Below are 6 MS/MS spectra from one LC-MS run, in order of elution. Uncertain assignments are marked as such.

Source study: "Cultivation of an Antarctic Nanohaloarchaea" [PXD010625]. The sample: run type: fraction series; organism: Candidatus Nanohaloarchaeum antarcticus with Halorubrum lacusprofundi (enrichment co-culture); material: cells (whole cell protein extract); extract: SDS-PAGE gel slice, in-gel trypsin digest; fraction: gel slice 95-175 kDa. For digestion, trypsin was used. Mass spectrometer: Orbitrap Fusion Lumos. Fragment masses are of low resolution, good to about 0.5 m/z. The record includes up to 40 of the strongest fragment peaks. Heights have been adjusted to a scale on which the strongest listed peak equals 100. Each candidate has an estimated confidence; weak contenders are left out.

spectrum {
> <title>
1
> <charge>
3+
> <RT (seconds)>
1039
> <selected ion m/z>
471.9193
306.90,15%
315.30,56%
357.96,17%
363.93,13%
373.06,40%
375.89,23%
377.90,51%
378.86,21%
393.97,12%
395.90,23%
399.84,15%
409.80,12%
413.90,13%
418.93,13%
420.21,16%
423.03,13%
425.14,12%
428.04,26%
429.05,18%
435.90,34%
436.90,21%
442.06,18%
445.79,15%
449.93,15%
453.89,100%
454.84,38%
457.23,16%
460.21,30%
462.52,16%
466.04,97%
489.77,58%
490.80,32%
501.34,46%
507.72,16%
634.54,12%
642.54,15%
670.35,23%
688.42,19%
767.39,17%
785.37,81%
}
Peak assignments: 501.34 = y4, 670.35 = b6, 785.37 = b7 +N[Deamidated], 457.23 = b8++ +K, 767.39 = b7-H2O, 373.06 = y6++ or y3, 466.04 = prec-H2O+++
Call: EARPSEN[Deamidated]KKTPR
Chance of being right: 95%
Order not fixed by the main ion series: E1-E6, K9-R12

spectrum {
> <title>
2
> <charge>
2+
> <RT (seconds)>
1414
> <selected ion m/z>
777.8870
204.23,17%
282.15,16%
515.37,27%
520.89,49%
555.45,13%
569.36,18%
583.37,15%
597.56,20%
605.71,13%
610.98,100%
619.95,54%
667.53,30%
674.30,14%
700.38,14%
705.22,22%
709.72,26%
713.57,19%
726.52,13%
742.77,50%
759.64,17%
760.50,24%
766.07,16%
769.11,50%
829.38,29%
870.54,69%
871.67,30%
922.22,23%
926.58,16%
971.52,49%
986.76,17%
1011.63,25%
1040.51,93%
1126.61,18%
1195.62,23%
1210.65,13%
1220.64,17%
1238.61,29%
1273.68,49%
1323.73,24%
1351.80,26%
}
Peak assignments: 204.23 = y2 +GK, 515.37 = y5 +PTL, 726.52 = y7 +PN, 1011.63 = y9 +RE, 1126.61 = y10 +D, 1273.68 = y11 +F, 282.15 = b2 +SH[Carbamidomethyl], 700.38 = b5 +FDR, 829.38 = b6 +E, 926.58 = b7 +P, 1040.51 = b8 +N, 520.89 = b8++, 569.36 = b9++ +P, 1238.61 = b10 +T, 619.95 = b10++, 1351.80 = b11 +L, 1220.64 = b10-H2O, 610.98 = b10-H2O++, 1210.65 = a10, 1323.73 = a11, 769.11 = prec-H2O++
Call: SH[Carbamidomethyl]FDREPNPTLGK
Chance of being right: 50%
Other candidates: [Carbamidomethyl]-SHFDREPNPTLGK (25%); another sequence or form (25%)
These differ only in where the modification sits.

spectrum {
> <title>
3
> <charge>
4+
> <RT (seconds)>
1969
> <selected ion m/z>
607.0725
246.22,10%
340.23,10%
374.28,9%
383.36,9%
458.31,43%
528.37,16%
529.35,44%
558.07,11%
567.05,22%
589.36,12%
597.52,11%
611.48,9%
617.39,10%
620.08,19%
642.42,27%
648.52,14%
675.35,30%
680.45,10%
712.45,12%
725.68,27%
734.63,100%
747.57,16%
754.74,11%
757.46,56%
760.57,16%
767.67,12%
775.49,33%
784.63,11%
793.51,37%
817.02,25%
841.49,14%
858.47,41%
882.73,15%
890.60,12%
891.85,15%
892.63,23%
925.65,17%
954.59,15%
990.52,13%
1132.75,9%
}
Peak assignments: 246.22 = y2 +VK, 458.31 = y4 +PD, 529.35 = y5 +A, 642.42 = y6 +I, 757.46 = y7 +D, 858.47 = y8 +T, 680.45 = b6, 793.51 = b7 +I, 890.60 = b8 +P, 1132.75 = b10 +LE, 567.05 = b10++, 648.52 = b11++ +Y, 734.63 = b13++ +GD, 891.85 = b16++ +VTD, 841.49 = y8-NH3
Call: EAIKHTIPLEYGDVTDIAPDVK via the M+1 peak
Chance of being right: 99%
Order not fixed by the main ion series: E1-T6, L9-E10, G12-D13, P19-D20, V21-K22

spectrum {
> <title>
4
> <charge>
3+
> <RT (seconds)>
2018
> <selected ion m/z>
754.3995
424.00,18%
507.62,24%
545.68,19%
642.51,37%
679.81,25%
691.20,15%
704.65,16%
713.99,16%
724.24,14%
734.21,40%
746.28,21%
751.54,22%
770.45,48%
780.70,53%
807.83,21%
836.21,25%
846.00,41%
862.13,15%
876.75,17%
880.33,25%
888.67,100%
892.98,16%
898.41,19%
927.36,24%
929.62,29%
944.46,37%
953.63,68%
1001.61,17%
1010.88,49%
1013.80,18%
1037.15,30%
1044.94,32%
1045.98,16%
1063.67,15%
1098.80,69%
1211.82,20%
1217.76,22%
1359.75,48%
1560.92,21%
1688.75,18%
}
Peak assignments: 770.45 = y7, 898.41 = y8 +K, 1098.80 = y10 +SI, 1211.82 = y11 +I, 679.81 = y12++ +F, 780.70 = y14++ +SN, 1688.75 = y15 +E, 888.67 = y16++ +S, 746.28 = b14++, 944.46 = b18++, 836.21 = y15-H2O++
Call: AVANESESNFISIKGPELLNK via the M+1 peak
Chance of being right: 55%
Other candidates: AVANESESN[Deamidated]FISIKGPELLNK (40%)
A deamidated peptide is hard to tell from a heavier isotope of the unmodified one.

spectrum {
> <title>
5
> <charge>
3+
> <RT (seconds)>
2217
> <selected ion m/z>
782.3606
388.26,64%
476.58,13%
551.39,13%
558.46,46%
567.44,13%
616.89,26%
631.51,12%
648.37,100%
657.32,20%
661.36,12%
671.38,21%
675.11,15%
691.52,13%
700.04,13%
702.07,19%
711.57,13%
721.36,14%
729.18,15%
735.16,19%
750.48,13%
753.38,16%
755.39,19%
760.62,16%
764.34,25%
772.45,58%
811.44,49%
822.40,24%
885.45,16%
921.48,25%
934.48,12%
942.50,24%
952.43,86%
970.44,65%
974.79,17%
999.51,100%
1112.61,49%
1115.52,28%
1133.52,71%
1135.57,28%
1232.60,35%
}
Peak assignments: 388.26 = y4, 551.39 = y5 +Y, 648.37 = y6 +P, 811.44 = y7 +Y, 942.50 = y8 +M, 999.51 = y9 +G, 1112.61 = y10 +L, 657.32 = b6, 772.45 = b7 +D, 970.44 = b9 +PT, 1133.52 = b10 +Y, 567.44 = b10++, 1232.60 = b11 +V, 616.89 = b11++, 702.07 = b13++ +LG, 952.43 = b9-H2O, 1115.52 = b10-H2O, 558.46 = b10-H2O++
Call: TPDEVDDPTYVLGMYPYPSGK via the M+1 peak
Chance of being right: 99%
Order not fixed by the main ion series: T1-D6, P8-T9, P18-K21

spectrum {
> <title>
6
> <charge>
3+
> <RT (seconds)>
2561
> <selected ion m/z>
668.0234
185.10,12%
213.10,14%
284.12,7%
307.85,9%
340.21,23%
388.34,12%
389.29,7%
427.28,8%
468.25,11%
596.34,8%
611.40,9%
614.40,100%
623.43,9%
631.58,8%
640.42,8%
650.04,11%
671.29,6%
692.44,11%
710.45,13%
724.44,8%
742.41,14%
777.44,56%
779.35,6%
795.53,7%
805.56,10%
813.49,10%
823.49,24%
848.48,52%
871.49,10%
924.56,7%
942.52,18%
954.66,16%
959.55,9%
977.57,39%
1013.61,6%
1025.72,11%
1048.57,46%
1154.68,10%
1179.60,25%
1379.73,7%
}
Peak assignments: none
Call: no confident match